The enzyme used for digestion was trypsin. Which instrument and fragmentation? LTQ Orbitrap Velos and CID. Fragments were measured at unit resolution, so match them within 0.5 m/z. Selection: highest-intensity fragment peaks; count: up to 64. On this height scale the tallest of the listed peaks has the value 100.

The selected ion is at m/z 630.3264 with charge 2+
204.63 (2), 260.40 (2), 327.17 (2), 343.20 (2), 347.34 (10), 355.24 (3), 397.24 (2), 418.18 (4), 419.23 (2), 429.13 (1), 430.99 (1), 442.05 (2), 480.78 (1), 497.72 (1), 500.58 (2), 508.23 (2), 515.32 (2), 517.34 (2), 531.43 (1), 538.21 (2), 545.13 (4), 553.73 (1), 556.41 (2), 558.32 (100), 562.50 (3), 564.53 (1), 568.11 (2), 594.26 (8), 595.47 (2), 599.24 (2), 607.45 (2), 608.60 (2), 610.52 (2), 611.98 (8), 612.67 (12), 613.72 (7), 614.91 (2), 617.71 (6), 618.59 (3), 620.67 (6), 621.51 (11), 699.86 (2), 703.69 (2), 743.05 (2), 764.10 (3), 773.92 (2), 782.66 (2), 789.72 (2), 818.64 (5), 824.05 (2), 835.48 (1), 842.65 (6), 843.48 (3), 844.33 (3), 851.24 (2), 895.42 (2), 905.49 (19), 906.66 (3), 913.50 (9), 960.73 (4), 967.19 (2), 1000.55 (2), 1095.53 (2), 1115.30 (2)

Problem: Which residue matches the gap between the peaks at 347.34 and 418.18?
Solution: It works out to 70.84, which fits alanine (A) (residue mass 71.04).

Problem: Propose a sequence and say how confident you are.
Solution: GSPISDADVASLK
Conf.: firm, 99%
Runners-up: none found

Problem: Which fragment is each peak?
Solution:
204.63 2 ?
260.40 2 ?
327.17 2 ?
343.20 2 ?
347.34 10 y3
355.24 3 b4
397.24 2 ?
418.18 4 y4
419.23 2 y4+i
429.13 1 ?
430.99 1 ?
442.05 2 ?
480.78 1 ?
497.72 1 ?
500.58 2 ?
508.23 2 ?
515.32 2 ?
517.34 2 ?
531.43 1 ?
538.21 2 ?
545.13 4 ?
553.73 1 ?
556.41 2 ?
558.32 100 y11^2
562.50 3 ?
564.53 1 ?
568.11 2 ?
594.26 8 ?
595.47 2 ?
599.24 2 ?
607.45 2 ?
608.60 2 ?
610.52 2 b7-H2O
611.98 8 ?
612.67 12 ?
613.72 7 ?
614.91 2 ?
617.71 6 ?
618.59 3 ?
620.67 6 ?
621.51 11 p-H2O^2
699.86 2 ?
703.69 2 ?
743.05 2 ?
764.10 3 ?
773.92 2 ?
782.66 2 ?
789.72 2 ?
818.64 5 y8
824.05 2 ?
835.48 1 ?
842.65 6 b9
843.48 3 b9+i
844.33 3 ?
851.24 2 ?
895.42 2 b10-H2O
905.49 19 y9
906.66 3 y9+i
913.50 9 b10
960.73 4 ?
967.19 2 ?
1000.55 2 ?
1095.53 2 b12-H2O
1115.30 2 ?

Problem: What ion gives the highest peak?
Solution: At m/z 558.32: y11^2, corresponding to the last 11 residues (PISDADVASLK), charge 2+.

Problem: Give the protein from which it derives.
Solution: Peroxidase (BN1723_003697, A0A0G4MAG3), residues 300 to 312; it is shared, with other genes numbering 1.